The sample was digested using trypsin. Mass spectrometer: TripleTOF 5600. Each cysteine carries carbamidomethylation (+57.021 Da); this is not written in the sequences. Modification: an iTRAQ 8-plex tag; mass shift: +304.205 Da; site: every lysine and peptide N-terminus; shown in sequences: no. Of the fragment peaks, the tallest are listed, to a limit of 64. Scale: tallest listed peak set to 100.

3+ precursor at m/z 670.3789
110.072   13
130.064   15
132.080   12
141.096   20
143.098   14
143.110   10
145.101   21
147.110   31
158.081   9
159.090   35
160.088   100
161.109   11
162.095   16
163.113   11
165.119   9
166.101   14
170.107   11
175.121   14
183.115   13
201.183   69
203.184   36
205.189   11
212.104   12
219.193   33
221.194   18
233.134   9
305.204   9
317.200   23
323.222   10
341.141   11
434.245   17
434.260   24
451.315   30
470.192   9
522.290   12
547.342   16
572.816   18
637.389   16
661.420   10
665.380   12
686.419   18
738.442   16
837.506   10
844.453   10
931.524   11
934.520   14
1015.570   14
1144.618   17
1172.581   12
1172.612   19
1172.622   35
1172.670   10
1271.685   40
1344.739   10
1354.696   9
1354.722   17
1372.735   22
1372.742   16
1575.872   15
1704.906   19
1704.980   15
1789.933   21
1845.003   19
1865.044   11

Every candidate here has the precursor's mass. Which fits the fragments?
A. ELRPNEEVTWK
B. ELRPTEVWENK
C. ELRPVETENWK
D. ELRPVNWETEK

A, i.e. ELRPNEEVTWK. How many b and y ions match? 11 for A, 4 for B, 6 for C and 4 for D.

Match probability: 99%
Fragment annotation: 159.090 imm. W, 341.141 int(PNE), 434.260 b(1), 451.315 y(1), 522.290 b(6)++, 547.342 b(2), 637.389 y(2), 686.419 b(3)-NH3, 738.442 y(3), 837.506 y(4), 1144.618 a(7), 1172.622 b(7), 1271.685 b(8), 1344.739 a(9), 1354.722 b(9)-H2O, 1372.735 b(9), 1575.872 y(10)